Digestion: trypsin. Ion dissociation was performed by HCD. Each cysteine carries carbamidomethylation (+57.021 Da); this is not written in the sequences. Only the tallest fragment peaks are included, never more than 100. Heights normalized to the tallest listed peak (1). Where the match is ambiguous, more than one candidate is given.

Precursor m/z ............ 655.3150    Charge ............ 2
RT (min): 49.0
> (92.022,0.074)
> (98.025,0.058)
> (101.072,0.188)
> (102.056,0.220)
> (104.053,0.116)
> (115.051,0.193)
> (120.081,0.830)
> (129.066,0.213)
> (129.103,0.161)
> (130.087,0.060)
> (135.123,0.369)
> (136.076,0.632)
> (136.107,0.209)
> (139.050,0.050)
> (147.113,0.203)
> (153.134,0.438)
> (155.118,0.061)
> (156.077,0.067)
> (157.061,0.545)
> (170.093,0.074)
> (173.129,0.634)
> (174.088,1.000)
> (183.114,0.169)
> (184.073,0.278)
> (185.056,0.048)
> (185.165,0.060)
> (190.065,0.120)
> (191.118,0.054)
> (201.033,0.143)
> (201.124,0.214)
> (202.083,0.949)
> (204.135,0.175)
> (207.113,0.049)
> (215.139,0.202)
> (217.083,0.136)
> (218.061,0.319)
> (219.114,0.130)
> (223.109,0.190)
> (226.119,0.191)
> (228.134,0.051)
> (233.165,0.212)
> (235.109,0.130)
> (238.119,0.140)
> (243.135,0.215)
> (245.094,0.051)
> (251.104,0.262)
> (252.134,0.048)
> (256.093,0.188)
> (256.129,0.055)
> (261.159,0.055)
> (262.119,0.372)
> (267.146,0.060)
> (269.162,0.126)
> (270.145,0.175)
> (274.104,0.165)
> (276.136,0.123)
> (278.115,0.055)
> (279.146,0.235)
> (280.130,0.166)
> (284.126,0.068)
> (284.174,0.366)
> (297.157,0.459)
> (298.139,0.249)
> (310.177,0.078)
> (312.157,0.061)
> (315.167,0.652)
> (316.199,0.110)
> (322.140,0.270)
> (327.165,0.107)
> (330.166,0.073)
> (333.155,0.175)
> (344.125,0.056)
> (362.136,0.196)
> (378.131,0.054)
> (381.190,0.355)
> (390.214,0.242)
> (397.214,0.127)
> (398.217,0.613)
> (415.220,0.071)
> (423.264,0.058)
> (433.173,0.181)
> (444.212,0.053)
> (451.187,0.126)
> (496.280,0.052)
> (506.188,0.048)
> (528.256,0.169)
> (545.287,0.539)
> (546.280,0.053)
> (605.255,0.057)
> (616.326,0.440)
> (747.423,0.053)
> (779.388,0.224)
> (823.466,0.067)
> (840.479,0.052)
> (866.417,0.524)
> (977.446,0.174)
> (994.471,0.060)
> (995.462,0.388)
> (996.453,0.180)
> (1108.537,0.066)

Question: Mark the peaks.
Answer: 153.134 is y1 +K[+6.0201] | 284.174 is y2 +M | 398.217 is y3 +N | 545.287 is y4 +F | 616.326 is y5 +A | 779.388 is y6 +Y | 866.417 is y7 +S | 995.462 is y8 +E | 1108.537 is y9 +L | 202.083 is b2 +NS | 315.167 is b3 +L | 444.212 is b4 +E | 135.123 is y1-18 | 136.107 is y1-17 | 267.146 is y2-17 | 381.190 is y3-17 | 528.256 is y4-17 | 977.446 is y8-18 | 184.073 is b2-18 | 185.056 is b2-17 | 297.157 is b3-18 | 298.139 is b3-17 | 174.088 is a2 | 173.129 is internal SL-28 | 183.114 is internal SL-18 | 191.118 is internal AF-28 | 201.124 is internal SL | 207.113 is internal YA-28 | 215.139 is internal LE-28 | 217.083 is internal ES | 219.114 is internal AF | 223.109 is internal SY-28 | 235.109 is internal YA | 243.135 is internal LE | 251.104 is internal SY | 262.119 is internal FN | 312.157 is internal SLE-18 | 322.140 is internal SYA | 330.166 is internal SLE | 333.155 is internal AFN | 451.187 is internal ESYA | 102.056 is immonium E | 104.053 is immonium M | 120.081 is immonium F | 136.076 is immonium Y

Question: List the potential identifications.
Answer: {"NSLESYAFNMK[+6.0201]": "99%"}